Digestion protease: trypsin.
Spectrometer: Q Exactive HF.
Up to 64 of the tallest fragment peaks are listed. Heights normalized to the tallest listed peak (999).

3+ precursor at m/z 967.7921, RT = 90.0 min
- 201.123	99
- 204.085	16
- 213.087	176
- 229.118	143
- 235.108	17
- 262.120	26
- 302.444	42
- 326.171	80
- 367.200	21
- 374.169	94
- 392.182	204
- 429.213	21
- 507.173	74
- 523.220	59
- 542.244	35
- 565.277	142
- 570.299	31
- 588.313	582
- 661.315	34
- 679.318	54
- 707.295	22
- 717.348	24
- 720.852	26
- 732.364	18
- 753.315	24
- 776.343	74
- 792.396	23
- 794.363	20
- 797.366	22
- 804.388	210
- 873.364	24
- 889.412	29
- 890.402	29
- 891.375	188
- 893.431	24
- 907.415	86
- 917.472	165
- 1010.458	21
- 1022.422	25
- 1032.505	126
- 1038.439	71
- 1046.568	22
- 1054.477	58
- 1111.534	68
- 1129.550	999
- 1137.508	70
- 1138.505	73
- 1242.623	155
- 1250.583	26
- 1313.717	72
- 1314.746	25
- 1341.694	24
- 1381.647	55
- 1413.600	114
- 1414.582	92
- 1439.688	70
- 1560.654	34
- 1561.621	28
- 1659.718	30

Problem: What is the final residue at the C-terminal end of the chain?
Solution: Lysine, symbol K.

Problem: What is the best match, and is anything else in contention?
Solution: EVYMPSSIFQ(deam)DDFVIPDISEPGTWK
Probability: 0.85
Close rivals: EVYMPSSIFQDDFVIPDISEPGTWK picked at isotope +1 [0.05]
Either deamidation, or the instrument picked a heavier isotope.

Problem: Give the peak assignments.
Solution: 588.313: y(5), 717.348: y(6), 804.388: y(7), 917.472: y(8), 1032.505: y(9), 1129.550: y(10), 565.277: y(10)(2+), 1242.623: y(11), 1341.694: y(12), 229.118: b(2), 392.182: b(3), 523.220: b(4), 707.295: b(6), 907.415: b(8), 1054.477: b(9), 1413.600: b(12), 1560.654: b(13), 1659.718: b(14), 570.299: y(5)-H2O, 1111.534: y(10)-H2O, 374.169: b(3)-H2O, 776.343: b(7)-H2O, 889.412: b(8)-H2O, 201.123: a(2), 213.087: int(PD), 326.171: int(IPD), 507.173: int(FQ(deam)DD), 542.244: int(PDISE), 661.315: int(PSSIFQ(deam))

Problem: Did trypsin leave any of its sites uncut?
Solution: None present.

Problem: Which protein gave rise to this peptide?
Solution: Complement C4-A (C4A, P0C0L4), residues 190 to 214; it is shared, with other genes numbering 1.

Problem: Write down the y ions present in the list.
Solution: y5, y6, y7, y8, y9, y10, y11 and y12.

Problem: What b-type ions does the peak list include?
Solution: b2, b3, b4, b6, b8, b9, b12, b13 and b14.